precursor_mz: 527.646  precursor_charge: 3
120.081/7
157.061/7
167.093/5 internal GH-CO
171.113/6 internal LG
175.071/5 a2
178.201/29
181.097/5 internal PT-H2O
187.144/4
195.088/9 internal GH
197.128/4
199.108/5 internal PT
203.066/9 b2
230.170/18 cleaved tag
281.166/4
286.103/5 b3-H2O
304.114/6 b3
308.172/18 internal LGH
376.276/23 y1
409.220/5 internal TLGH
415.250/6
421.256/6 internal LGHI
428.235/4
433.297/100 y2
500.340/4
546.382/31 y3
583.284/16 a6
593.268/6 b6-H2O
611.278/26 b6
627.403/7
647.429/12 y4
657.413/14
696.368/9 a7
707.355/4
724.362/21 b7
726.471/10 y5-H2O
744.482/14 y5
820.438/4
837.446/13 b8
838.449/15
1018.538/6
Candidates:
1. SDTLGHILPTLGK[+229.1629] | confident, 99%
PTMs: a TMT 6/10/11-plex tag on K13
Theoretical neutral mass: 1579.9136 Da
Backbone bonds with an ion: 9 of 12
Precursor neutral mass: 1579.916 Da
Order not shown by the fragments: S1-D2, L4-H6

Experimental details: The sample material stems from Mus musculus. The sample: run type: fraction series; material: liver; genotype: Hlcs floxed; time: 24 h fasted; tmt mix: eGFP-injected control and iCre-injected Hlcs liver knockout; fraction: 5. Proteins were subjected to digestion with trypsin. Fragment spectra were generated by HCD and measured on Orbitrap Fusion Lumos.